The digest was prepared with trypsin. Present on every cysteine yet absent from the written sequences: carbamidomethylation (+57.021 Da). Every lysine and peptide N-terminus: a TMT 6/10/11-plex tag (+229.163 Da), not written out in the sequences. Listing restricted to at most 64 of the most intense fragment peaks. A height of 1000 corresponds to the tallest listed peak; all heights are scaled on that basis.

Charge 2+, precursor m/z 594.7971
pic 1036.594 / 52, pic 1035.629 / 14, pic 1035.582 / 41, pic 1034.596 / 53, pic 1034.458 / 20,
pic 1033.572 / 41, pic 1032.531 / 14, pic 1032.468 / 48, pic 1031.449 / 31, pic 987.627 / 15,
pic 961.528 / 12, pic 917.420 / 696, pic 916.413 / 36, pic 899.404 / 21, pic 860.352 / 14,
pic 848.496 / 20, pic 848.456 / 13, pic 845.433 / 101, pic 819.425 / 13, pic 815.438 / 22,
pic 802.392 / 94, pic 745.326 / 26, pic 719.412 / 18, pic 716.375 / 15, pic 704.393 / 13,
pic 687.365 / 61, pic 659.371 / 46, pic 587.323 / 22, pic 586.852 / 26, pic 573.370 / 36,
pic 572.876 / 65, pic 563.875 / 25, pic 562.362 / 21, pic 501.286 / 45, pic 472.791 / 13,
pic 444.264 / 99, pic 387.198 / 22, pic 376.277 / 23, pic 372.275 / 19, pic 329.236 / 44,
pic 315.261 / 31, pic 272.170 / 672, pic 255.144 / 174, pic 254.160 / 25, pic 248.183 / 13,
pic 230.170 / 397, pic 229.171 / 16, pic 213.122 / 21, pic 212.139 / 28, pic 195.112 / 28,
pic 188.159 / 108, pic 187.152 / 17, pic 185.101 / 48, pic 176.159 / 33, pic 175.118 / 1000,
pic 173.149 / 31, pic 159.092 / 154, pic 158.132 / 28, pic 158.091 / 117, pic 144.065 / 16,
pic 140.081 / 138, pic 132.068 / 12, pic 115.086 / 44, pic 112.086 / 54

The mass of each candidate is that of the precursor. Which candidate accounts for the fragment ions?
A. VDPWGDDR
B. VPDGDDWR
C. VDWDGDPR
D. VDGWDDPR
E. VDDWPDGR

The peptide is VDGWDDPR (D). Counting the matched b and y ions gives 5 for A, 3 for B, 9 for C, 11 for D and 5 for E.

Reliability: confident, 99%
Assignments:
y1	175.118
b6	917.420
y2	272.170
tag ion	230.170
y2-NH3	255.144
W immonium	159.092
y1-NH3	158.091
b2	444.264
b5	802.392
b4	687.365
R-NH3 immonium	112.086
a4	659.371
b3	501.286
b1	329.236
y6	745.326
y2-H2O	254.160
y3	387.198
b6-H2O	899.404
y7	860.352